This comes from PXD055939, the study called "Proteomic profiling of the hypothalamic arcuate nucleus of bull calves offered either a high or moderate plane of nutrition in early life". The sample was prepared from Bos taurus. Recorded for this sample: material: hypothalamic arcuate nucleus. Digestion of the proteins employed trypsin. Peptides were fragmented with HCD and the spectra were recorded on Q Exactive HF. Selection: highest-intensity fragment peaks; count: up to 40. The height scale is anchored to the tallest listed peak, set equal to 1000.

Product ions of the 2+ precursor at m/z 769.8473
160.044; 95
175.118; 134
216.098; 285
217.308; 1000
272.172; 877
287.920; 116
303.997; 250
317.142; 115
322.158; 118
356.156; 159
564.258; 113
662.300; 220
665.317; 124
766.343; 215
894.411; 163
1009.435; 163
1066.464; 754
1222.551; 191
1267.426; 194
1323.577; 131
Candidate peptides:
1. SQTGVGDQTTQNM(ox)R	0.99
Mods: oxidation on M13; Matched intensity: 51%; Source protein: Exocyst complex component Sec8 (EXOC4, A6QLD1); Species: Bos taurus; Precursor neutral mass: 1537.680 Da; Stretches of unproven order: S1-Q2, G4-V5, Q11-N12
Identified fragments: 175.118 = y1; 216.098 = b2; 317.142 = b3; 322.158 = y2; 356.156 = b4-H2O; 564.258 = y4; 662.300 = y12++; 766.343 = y6; 894.411 = y7; 1009.435 = y8; 1066.464 = y9; 1222.551 = y11; 1323.577 = y12